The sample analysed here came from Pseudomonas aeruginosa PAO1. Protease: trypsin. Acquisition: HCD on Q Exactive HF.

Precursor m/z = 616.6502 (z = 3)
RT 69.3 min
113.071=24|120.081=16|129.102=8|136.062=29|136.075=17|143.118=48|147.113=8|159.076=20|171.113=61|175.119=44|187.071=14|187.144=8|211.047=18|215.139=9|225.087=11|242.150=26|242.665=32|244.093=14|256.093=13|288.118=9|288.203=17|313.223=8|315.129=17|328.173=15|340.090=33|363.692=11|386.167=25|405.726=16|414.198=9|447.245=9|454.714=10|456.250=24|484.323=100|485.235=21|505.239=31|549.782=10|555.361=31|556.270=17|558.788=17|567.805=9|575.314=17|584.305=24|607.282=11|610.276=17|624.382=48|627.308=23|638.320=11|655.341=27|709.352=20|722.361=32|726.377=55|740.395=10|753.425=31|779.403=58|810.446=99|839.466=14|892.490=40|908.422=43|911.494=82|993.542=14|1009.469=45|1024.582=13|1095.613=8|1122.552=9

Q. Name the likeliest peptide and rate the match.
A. VAAVNEAAITGES(ph)APVIR
How sure: 99%
Close rivals: none found

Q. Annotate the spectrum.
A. y1 at 175.119, y2 at 288.203, y4 at 484.323, y4++ at 242.665, y5 at 555.361, y6 at 722.361, y8 at 908.422, y8++ at 454.714, y9 at 1009.469, y9++ at 505.239, y10 at 1122.552, b2 at 171.113, b3 at 242.150, b6 at 584.305, b7 at 655.341, b8 at 726.377, b9 at 839.466, y6-H3PO4 at 624.382, y7-H3PO4 at 753.425, y8-H3PO4 at 810.446, y8-H3PO4++ at 405.726, y9-H3PO4 at 911.494, y9-H3PO4++ at 456.250, y10-H3PO4 at 1024.582, y11-H3PO4 at 1095.613, b7-NH3 at 638.320, b8-NH3 at 709.352, a2 at 143.118, internal TG at 159.076, internal GE at 187.071, internal IT-CO at 187.144, internal IT at 215.139, internal NE at 244.093, internal TGE at 288.118, internal NEA at 315.129, internal NEAA at 386.167, internal AVNE at 414.198

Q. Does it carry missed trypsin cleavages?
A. There are none.

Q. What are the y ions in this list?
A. y1, y2, y4, y5, y6, y8, y9 and y10.

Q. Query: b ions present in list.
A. b2, b3, b6, b7, b8 and b9.